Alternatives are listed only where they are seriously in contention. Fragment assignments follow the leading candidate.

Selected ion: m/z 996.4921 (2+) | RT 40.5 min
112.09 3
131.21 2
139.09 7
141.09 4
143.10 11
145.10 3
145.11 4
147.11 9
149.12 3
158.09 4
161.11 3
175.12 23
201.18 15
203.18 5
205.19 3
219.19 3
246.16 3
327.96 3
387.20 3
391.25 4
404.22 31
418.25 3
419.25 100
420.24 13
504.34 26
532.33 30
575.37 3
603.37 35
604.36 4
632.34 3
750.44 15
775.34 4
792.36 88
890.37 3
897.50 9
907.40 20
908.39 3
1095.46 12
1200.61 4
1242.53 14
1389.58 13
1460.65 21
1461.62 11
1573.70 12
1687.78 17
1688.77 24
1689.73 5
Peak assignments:
112.09  R-17 immonium
158.09  y1-17
175.12  y1
246.16  y2
387.20  y4-17
391.25  a1
404.22  y4
419.25  b1
504.34  a2
532.33  b2
575.37  a3
603.37  b3
632.34  y6
750.44  b4
775.34  y7-17
792.36  y7
890.37  y8-17
897.50  b5
907.40  y8
1095.46  y10
1200.61  b8
1242.53  y11
1389.58  y12
1460.65  y13
1573.70  y14
Match: (itraq8)-NIAFFSTN(deam)C(cam)VEGTAR
P(correct): 0.99
Not ruled out: none found
Mods: an iTRAQ 8-plex tag on the N-terminus, deamidation on N8 and carbamidomethylation on C9 | Elemental formula: C79[13C]7H134N23[15N]O28S | Mass error: -1.4 ppm | Bond coverage: 11 of 14 | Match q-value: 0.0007 | Source protein: Na+/K+ ATPase alpha subunit isoform 8 (atp1a1a.4, A0A1W5IQ11) | Residues: 107-121 | Order taken from the database: S6-T7, V10-E11, G12-T13

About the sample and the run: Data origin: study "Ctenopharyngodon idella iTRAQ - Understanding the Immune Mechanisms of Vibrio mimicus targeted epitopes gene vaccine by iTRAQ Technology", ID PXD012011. Organism: Ctenopharyngodon idella. Grass carp were immunised with a targeted-epitope gene vaccine against Vibrio mimicus and the host proteome was compared with a control using iTRAQ labelling. The samples were the same as those used for RNA sequencing. Digestion of the proteins employed trypsin. Acquisition instrument: Q Exactive.